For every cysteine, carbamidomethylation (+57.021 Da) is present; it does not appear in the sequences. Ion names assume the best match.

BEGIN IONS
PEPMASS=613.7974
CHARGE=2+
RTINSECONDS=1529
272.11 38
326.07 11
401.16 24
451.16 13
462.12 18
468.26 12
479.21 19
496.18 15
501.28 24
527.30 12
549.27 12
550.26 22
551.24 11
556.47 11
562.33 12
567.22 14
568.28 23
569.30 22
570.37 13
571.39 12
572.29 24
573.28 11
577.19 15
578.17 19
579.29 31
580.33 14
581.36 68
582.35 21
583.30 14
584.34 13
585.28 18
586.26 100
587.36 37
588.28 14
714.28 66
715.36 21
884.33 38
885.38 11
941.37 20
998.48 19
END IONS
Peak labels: 272.11 -> y2, 401.16 -> y3, 586.26 -> y5, 714.28 -> y6, 884.33 -> y8, 998.48 -> y9, 568.28 -> y5-H2O, 326.07 -> b3-NH3, 496.18 -> b5-NH3, 587.36 -> y5 isotope, 715.36 -> y6 isotope, 885.38 -> y8 isotope
Proposed peptide: NNNGLQGQEPR
Chance of being right: 99%
Modifications: none; Molecular formula: C48H79N19O19; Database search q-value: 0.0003; Protein: RNA-binding protein (TCDM_02352, V5BM16); Location: 358-368; Organism: Trypanosoma cruzi; Residues the ladder does not order: G4-L5, G7-Q8, P10-R11

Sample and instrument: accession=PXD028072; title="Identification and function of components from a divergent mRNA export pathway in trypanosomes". Sample organism: Trypanosoma cruzi Dm28c. Conditions of this sample: strain: Dm28c; genotype: wild type. The digestion used trypsin. The mass spectrometer was LTQ Orbitrap XL ETD. MS2 resolution: low (0.5 m/z tolerance).